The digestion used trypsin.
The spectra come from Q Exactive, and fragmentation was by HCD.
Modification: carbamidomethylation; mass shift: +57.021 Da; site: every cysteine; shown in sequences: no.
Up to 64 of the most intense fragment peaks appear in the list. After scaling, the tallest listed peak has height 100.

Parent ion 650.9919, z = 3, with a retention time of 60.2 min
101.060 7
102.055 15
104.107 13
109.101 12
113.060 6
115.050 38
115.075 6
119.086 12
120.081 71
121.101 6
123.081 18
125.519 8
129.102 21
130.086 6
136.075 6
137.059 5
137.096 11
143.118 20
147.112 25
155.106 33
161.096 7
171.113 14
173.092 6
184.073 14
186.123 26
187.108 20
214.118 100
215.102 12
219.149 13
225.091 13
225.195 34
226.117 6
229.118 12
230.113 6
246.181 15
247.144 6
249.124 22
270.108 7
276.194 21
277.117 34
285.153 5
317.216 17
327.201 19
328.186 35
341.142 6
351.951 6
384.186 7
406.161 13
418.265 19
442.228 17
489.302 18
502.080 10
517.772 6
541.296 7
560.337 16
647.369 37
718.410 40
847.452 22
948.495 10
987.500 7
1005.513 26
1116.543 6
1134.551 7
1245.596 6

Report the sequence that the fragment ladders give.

The uncharged mass of the precursor at m/z 650.9919 (3+) is 1949.954 Da.

Stepping through the y ions from the C-terminus, beginning from water plus a proton (19.018):
y1 147.112: +128.094 = K
y2 246.181: +99.069 = V
y3 317.216: +71.035 = A
y4 418.265: +101.049 = T
y5 489.302: +71.037 = A
y6 560.337: +71.035 = A
y7 647.369: +87.032 = S
y8 718.410: +71.041 = A
y9 847.452: +129.042 = E
y10 948.495: +101.043 = T
y11 1005.513: +57.018 = G
y12 1134.551: +129.038 = E
Remaining mass between the last y ion and MH+: 816.41 = a gap that this step does not resolve

Stepping through the b ions from the N-terminus, beginning from a proton (1.007):
b ion 115.050: +114.043 = a gap consistent with N, or G + G
b ion 214.118: +99.068 = V
b ion 327.201: +113.083 = L/I
b ion 442.228: +115.027 = D
b ion 541.296: +99.068 = V

Given the precursor mass, the b ion at 541.296 and the y ion at 1134.551 break bonds that are 276.12 apart: a gap that could be E + F

Reading, N- to C-terminus: {114.043}VLDV{276.12}EGTEASAATAVK (unresolved stretches are given as masses). L stands for leucine or isoleucine, which have the same mass.

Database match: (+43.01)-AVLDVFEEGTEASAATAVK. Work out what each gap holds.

The gap of 114.043 is (+43.01)-A, calculated 114.043.
The gap of 276.12 is FE, calculated 276.111.
Its calculated mass is 1949.958 Da, and the precursor gives 1949.954.

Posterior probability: 85%
Peak labels:
- y(1), 147.11
- y(2), 246.18
- y(3), 317.22
- y(4), 418.27
- y(5), 489.30
- y(6), 560.34
- y(7), 647.37
- y(8), 718.41
- y(9), 847.45
- y(10), 948.50
- y(11), 1005.51
- y(12), 1134.55
- b(1), 115.05
- b(2), 214.12
- b(3), 327.20
- b(4), 442.23
- b(5), 541.30
- y(1)-H2O, 129.10
- y(1)-NH3, 130.09
- y(11)-H2O, 987.50
- y(12)-H2O, 1116.54
- y(13)-H2O, 1245.60
- a(2), 186.12
- internal-AV-CO, 143.12
- internal-AV, 171.11
- internal-AT, 173.09
- internal-DV-CO, 187.11
- internal-DV, 215.10
- internal-VF-CO, 219.15
- internal-LD, 229.12
- internal-ASA, 230.11
- internal-VF, 247.14
- internal-FE-CO, 249.12
- internal-FE, 277.12
- internal-VLD, 328.19
- internal-FEE, 406.16
- imm. E, 102.06
- imm. F, 120.08